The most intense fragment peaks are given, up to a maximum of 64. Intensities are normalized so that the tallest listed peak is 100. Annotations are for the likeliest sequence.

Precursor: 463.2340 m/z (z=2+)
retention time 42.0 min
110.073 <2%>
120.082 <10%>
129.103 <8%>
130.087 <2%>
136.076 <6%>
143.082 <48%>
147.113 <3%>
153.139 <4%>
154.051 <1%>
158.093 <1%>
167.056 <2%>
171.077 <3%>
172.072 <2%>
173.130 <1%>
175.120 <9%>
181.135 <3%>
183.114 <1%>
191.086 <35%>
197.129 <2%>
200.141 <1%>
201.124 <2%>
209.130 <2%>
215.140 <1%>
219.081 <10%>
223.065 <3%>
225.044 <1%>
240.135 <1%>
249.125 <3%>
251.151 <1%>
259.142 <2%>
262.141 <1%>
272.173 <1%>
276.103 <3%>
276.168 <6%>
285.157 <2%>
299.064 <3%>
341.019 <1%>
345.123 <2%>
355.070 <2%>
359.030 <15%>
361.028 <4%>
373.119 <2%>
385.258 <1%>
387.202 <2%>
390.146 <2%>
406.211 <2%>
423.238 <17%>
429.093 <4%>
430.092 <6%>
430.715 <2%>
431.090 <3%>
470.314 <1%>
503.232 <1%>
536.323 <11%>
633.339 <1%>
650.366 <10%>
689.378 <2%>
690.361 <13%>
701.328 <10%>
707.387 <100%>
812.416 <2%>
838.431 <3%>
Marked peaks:
m/z 120.082: imm(F)
m/z 158.093: y1-NH3
m/z 172.072: int. GN
m/z 175.120: y1
m/z 191.086: a2
m/z 219.081: b2
m/z 249.125: int. FT
m/z 259.142: y2-NH3
m/z 276.103: b3
m/z 276.168: y2
m/z 285.157: int. GNL
m/z 373.119: b4-NH3
m/z 390.146: b4
m/z 406.211: y3-NH3
m/z 423.238: y3
m/z 503.232: b5
m/z 536.323: y4
m/z 633.339: y5-NH3
m/z 650.366: y5
m/z 689.378: y6-H2O
m/z 690.361: y6-NH3
m/z 707.387: y6
m/z 838.431: y7
Proposed peptides:
- SMGNLFTR: high
Calculated monoisotopic mass: 924.4487 Da
Precursor mass error: +5.1 ppm
Intensity explained: 61%
Cleavages seen: 7 of 7
From protein: V-type proton ATPase subunit C 2 (ATP6V1C2, Q8NEY4)
Measured neutral mass: 924.453 Da

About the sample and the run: The sample was prepared from Homo sapiens. Enzymatic digestion was performed using trypsin. The peptide ions were fragmented by HCD.